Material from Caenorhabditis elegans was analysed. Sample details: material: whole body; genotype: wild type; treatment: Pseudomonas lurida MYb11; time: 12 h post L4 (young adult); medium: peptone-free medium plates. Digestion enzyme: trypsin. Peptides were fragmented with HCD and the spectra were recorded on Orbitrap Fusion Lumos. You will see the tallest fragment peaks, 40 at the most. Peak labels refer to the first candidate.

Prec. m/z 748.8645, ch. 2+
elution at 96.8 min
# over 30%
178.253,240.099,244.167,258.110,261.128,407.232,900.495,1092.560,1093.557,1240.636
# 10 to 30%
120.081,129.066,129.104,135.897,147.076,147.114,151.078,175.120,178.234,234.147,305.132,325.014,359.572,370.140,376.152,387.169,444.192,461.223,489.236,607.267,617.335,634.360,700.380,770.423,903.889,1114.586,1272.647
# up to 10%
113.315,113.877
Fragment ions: 147.114 = y(1) +K; 244.167 = y(2) +P; 407.232 = y(3) +Y; 634.360 = y(5) +QV; 1092.560 = y(9); 258.110 = b(2) +EQ; 129.104 = y(1)-H2O; 617.335 = y(5)-NH3; 240.099 = b(2)-H2O; 387.169 = b(3)-H2O; 444.192 = b(4)-H2O; 120.081 = imm(F); 1093.557 = y(9) iso1
Peptide candidates:
1. EQFGC[+57.0215]QIQVYPK, probability 0.99
Modifications: carbamidomethylation on C5
Theoretical neutral mass: 1495.7129 Da
Intensity explained: 48%
Bond coverage: 6 of 11
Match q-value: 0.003
Source protein: K Homology domain-containing protein (nova-1, A0A4V0ILI5)
Residues: 165-176
Taxon: Caenorhabditis elegans
Order not fixed by the main ion series: E1-Q2, G4-I7, Q8-V9